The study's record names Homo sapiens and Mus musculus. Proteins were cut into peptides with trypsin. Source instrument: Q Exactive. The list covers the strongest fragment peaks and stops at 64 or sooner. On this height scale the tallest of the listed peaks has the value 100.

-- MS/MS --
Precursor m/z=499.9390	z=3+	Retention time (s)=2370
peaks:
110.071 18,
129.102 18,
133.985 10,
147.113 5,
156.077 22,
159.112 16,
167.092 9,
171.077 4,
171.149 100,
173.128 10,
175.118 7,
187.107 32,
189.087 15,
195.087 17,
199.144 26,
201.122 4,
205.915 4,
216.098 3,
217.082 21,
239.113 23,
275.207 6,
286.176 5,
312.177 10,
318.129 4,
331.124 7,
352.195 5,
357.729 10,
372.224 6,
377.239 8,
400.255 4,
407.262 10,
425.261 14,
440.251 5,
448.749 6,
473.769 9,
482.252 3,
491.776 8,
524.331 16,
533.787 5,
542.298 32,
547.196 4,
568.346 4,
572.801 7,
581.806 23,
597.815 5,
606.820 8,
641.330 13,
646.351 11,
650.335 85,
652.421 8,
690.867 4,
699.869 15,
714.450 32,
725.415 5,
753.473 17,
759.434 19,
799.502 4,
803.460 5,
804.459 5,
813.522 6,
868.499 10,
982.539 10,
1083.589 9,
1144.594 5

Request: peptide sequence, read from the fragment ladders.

From precursor m/z 499.9390 and charge 3+, the neutral mass comes to 1496.795 Da.

Series: y; read from: C-terminus; start: water plus a proton (19.018):
y1 156.077: +137.059 = H
y2 312.177: +156.100 = R
y3 425.261: +113.084 = L/I
y4 524.331: +99.070 = V
y5 652.421: +128.090 = K
y6 753.473: +101.052 = T
y7 868.499: +115.026 = D
y8 982.539: +114.040 = N
y9 1083.589: +101.050 = T
Gap between the last y ion and the whole peptide (MH+): 414.21 = a stretch of undetermined residues

b series, N-terminal residue first, counted from a proton (1.007):
b2 199.144: +198.137 = possibly V + V
b3 286.176: +87.032 = S

Given the precursor mass, the b ion at 286.176 and the y ion at 1083.589 break bonds that are 129.04 apart: E

These singly charged ions give only part of the sequence: [gap 198.137]SETNDTKVLRH. Read L as L or I.

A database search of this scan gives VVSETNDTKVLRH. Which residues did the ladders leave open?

198.137 Da is VV, whose residues add up to 198.137.
The whole peptide comes to 1496.795 Da, against 1496.795 measured.

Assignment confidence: high
Ion assignments:
156.077: y1
312.177: y2
425.261: y3
524.331: y4
652.421: y5
753.473: y6
377.239: y6++
868.499: y7
982.539: y8
491.776: y8++
1083.589: y9
542.298: y9++
606.820: y10++
650.335: y11++
699.869: y12++
199.144: b2
286.176: b3
533.787: y9-NH3++
597.815: y10-H2O++
641.330: y11-H2O++
690.867: y12-H2O++
171.149: a2
159.112: internal VS-CO
187.107: internal VS
189.087: internal SE-CO
216.098: internal TN
217.082: internal SE
318.129: internal SET
331.124: internal TND
110.071: H immonium